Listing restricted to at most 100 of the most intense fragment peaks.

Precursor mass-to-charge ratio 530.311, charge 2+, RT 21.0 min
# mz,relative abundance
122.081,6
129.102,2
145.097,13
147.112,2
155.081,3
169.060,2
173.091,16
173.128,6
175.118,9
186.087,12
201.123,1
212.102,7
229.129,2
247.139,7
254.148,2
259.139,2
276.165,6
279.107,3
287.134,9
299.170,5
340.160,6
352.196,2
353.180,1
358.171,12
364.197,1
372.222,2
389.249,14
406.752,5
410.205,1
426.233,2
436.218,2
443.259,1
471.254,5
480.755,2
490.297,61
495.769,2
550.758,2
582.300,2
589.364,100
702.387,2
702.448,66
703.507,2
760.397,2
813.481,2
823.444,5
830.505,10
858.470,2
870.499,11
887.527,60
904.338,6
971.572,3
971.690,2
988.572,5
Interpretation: ATGQIVTITR (firm)
PTMs: none | Elemental formula: C45H82N14O15 | Calculated mass: 1058.6084 Da | Intensity explained: 87% | Bonds covered: 9 of 9
Assigned peaks: 175.118 [y1] | 276.165 [y2] | 389.249 [y3] | 490.297 [y4] | 589.364 [y5] | 702.448 [y6] | 830.505 [y7] | 887.527 [y8] | 988.572 [y9] | 173.091 [b2] | 358.171 [b4] | 471.254 [b5] | 259.139 [y2-NH3] | 372.222 [y3-NH3] | 813.481 [y7-NH3] | 406.752 [y7-H2O(2+)] | 870.499 [y8-NH3] | 155.081 [b2-H2O] | 212.102 [b3-H2O] | 340.160 [b4-H2O] | 145.097 [a2] | 443.259 [a5] | 173.128 [int(VT-CO)] | 186.087 [int(GQ)] | 201.123 [int(VT)] | 287.134 [int(TGQ)] | 299.170 [int(GQI)]

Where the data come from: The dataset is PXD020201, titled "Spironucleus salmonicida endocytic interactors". Sample organism: Spironucleus salmonicida. Conditions of this sample: extract: native anti-HA co-immunoprecipitation eluate. For digestion, trypsin was used. Measurements were performed with Orbitrap Fusion Lumos as the instrument.